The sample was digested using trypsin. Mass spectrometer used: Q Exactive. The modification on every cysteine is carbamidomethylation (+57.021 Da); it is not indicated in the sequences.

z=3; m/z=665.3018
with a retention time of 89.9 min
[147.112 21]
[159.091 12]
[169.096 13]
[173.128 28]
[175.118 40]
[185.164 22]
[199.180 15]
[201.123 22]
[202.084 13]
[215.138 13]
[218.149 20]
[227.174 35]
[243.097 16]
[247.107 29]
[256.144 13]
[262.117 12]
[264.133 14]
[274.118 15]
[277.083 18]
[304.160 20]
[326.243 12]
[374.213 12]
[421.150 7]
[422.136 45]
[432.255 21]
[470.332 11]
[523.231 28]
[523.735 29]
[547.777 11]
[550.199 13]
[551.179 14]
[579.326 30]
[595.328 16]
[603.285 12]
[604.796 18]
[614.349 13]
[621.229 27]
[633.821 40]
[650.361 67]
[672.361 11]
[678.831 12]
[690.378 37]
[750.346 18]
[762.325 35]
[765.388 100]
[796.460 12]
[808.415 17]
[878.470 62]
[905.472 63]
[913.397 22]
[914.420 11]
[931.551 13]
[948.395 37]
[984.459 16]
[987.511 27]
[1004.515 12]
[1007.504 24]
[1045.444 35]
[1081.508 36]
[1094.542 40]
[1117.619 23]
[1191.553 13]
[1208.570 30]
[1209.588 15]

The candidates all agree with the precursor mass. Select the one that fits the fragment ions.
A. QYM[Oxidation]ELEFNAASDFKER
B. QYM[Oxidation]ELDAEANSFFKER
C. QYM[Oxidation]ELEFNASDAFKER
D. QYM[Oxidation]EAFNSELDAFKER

(D)
A count of matched b and y ions gives 4 for A, 4 for B, 6 for C and 11 for D.

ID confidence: 99%
Labelled peaks: y1 = 175.118; a2 = 264.133; b2-H2O = 274.118; y2 = 304.160; b3-H2O = 421.150; b3-NH3 = 422.136; y3 = 432.255; y9^2 = 547.777; b4-H2O = 550.199; b4-NH3 = 551.179; y4 = 579.326; y10^2 = 604.796; b5-H2O = 621.229; y5 = 650.361; y6 = 765.388; y7 = 878.470; y8 = 1007.504; y9 = 1094.542; y10-NH3 = 1191.553